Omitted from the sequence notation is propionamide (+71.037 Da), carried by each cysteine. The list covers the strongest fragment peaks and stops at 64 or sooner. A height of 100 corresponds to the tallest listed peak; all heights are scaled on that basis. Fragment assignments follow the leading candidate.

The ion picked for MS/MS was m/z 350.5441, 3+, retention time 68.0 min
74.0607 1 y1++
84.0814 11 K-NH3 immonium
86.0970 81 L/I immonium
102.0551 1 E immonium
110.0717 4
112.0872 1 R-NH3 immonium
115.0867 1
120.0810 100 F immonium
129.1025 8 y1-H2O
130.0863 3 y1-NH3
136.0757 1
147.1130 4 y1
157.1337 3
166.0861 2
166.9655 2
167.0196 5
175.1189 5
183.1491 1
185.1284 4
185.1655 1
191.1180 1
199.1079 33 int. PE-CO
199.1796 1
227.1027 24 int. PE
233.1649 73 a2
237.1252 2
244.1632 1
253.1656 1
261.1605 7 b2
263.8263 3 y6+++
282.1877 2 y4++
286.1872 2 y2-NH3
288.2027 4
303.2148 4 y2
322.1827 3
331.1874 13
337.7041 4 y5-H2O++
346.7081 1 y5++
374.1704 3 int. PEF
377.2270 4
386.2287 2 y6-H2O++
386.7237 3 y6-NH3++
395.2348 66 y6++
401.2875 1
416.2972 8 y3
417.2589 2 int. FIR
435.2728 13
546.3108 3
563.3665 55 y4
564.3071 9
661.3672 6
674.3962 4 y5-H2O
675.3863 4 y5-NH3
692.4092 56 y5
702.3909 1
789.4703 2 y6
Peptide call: FIPEFIRK (very strong, 99%)
PTMs: none
Molecular formula: C52H80N12O11
Monoisotopic mass: 1048.6070 Da
Mass error: +3.3 ppm
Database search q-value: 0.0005
Organism: Homo sapiens
Measured neutral mass: 1048.610 Da
Order not shown by the fragments: F1-I2

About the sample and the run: This sample is of Homo sapiens origin. Experimental condition: material: anti-Flag immunoprecipitate from whole-cell lysate; extract: Flag affinity pull-down, SDS-PAGE gel bands. For digestion, trypsin was used. The measurements used Q Exactive HF as the mass spectrometer and HCD for fragmentation.